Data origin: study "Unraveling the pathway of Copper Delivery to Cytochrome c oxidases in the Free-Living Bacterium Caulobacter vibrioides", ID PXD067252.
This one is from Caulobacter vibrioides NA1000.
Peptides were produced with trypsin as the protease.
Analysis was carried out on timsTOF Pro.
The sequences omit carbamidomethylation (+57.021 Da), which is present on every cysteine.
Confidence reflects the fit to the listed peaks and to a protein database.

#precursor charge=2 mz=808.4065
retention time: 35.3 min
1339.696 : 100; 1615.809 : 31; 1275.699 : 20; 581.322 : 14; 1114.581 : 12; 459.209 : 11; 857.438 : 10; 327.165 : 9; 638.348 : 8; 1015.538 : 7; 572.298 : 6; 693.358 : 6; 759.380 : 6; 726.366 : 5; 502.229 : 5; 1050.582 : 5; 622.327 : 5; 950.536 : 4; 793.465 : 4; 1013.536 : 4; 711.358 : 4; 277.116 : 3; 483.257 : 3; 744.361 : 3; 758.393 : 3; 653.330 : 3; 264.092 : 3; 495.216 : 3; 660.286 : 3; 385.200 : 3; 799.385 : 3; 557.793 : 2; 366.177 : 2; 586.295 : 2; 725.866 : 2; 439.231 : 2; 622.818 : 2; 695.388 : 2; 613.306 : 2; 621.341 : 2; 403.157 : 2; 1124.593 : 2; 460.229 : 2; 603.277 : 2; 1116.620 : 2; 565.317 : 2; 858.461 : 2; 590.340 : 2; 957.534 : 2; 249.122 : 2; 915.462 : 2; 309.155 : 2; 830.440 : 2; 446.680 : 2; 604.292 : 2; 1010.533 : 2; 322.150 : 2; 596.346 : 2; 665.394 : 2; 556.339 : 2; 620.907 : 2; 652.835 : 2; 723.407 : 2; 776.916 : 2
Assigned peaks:
y2 +M(ox)R	322.150
y3 +H	459.209
y4 +L	572.298
y6 +VW	857.438
y8 +GV	1013.536
y9 +T	1114.581
y9(2+)	557.793
y11 +PQ	1339.696
b2 +FE	277.116
b4 +PQ	502.229
b5 +T	603.277
b6 +G	660.286
b7 +V	759.380
y9-CH4SO	1050.582
y10-NH3(2+)	613.306
y11-CH4SO	1275.699
y12-H2O(2+)	725.866
y12-NH3(2+)	726.366
a2	249.122
precursor	1615.809
internal-PQT-H2O	309.155
internal-PQT	327.165
internal-PQTGV	483.257
Suggested sequence: FEPQTGVVWLHM(ox)R
Probability correct: 0.99
Elemental formula: C74H110N20O19S; Mass error: +0.5 ppm; Matched intensity: 67%; Observed mass: 1614.798 Da; Stretches of unproven order: F1-E2, P3-Q4, V8-W9, M12-R13